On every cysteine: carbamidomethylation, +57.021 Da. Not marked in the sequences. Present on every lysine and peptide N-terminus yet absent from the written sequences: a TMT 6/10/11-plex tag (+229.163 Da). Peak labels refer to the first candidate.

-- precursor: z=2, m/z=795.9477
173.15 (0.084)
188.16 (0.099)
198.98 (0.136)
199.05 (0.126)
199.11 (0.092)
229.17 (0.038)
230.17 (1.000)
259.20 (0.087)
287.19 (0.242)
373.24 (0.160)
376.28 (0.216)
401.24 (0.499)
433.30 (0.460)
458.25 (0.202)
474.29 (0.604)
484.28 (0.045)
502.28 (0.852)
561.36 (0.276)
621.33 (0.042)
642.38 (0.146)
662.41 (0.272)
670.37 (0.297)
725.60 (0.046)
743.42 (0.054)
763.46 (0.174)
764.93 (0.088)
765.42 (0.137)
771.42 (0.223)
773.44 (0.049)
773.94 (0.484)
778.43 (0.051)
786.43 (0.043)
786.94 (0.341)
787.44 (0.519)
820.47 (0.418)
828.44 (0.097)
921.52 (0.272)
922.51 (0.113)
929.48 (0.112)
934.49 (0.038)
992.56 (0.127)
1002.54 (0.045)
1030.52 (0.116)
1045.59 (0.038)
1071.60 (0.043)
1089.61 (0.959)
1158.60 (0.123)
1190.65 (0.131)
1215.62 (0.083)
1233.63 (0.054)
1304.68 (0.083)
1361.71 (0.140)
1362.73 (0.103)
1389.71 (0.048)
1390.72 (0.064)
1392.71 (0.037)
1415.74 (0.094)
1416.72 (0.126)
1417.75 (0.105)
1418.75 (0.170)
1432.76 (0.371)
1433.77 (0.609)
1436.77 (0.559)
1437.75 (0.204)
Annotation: y1 376.28, y2 433.30, y3 561.36, y4 662.41, y5 763.46, y6 820.47, y7 921.52, y8 992.56, y9 1089.61, b1 287.19, b2 401.24, b3 502.28, b5 670.37, b6 771.42, b7 828.44, b8 929.48, b10 1158.60, b11 1215.62, y9-18 1071.60, b3-18 484.28, a1 259.20, a2 373.24, a3 474.29, a5 642.38, a6 743.42, precursor-18^2 786.94, precursor-17^2 787.44, int(TP) 199.11, tag ion 230.17
Proposed sequence: GNTPATGTTQGK 99%
Modified residues: only the fixed ones; Calculated monoisotopic mass: 1589.8779 Da; Share of listed intensity explained: 64%; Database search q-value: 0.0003; Protein: Ribosome-binding protein 1 (RRBP1, Q9P2E9); Position in protein: 189-200; Protein's organism: Homo sapiens; Precursor neutral mass: 1589.881 Da; Order not fixed by the main ion series: none

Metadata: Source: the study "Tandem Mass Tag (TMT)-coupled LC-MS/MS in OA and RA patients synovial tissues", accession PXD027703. Sampled organism(s): Homo sapiens. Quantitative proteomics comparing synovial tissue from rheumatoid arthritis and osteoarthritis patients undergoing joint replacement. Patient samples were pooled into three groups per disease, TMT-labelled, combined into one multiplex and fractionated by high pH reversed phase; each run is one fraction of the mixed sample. Protease: trypsin. The instrument in this experiment was Q Exactive; ions were fragmented by HCD.